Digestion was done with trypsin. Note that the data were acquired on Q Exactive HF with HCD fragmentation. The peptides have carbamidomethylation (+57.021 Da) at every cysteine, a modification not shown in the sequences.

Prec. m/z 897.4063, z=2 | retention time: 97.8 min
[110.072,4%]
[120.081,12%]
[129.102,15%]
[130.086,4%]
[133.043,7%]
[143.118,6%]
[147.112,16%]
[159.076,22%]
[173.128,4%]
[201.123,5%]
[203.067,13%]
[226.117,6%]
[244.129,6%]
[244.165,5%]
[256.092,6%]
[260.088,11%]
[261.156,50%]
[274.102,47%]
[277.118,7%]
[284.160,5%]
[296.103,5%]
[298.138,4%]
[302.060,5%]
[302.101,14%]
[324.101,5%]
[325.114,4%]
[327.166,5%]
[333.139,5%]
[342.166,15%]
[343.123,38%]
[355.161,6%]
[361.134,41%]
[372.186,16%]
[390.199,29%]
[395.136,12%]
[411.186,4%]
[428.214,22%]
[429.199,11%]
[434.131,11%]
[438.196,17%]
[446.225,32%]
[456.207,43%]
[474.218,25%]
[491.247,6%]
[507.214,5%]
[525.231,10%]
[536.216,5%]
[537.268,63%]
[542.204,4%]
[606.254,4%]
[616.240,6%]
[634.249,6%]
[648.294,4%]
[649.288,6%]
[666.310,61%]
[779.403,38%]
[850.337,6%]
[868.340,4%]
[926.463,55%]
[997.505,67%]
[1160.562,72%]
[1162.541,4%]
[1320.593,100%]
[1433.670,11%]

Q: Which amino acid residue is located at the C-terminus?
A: K (lysine).

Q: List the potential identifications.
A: TGDSLCYAFIEFENK (confidence 99%)

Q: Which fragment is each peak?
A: F immonium at 120.081, y1-H2O at 129.102, y1-NH3 at 130.086, C(cam) immonium at 133.043, y1 at 147.112, b2 at 159.076, internal-SL-CO at 173.128, internal-SL at 201.123, internal-DS at 203.067, y2-NH3 at 244.129, b3-H2O at 256.092, internal-GDS at 260.088, y2 at 261.156, b3 at 274.102, internal-EF at 277.118, internal-CY-CO at 296.103, internal-CY at 324.101, a4 at 333.139, b4-H2O at 343.123, b4 at 361.134, y3-H2O at 372.186, y3 at 390.199, internal-CYA at 395.136, a5 at 446.225, b5-H2O at 456.207, b5 at 474.218, y4 at 537.268, internal-CYAF at 542.204, a6 at 606.254, b6-H2O at 616.240, b6 at 634.249, y5-H2O at 648.294, y5-NH3 at 649.288, y5 at 666.310, y6 at 779.403, b8-H2O at 850.337, b8 at 868.340, y7 at 926.463, y8 at 997.505, y9 at 1160.562, y10 at 1320.593, y11 at 1433.670

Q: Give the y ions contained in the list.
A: y1, y2, y3, y4, y5, y6, y7, y8, y9, y10 and y11.

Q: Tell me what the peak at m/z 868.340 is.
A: The signal at m/z 868.340 corresponds to b8, namely the first 8 residues (TGDSLCYA), charge 1+.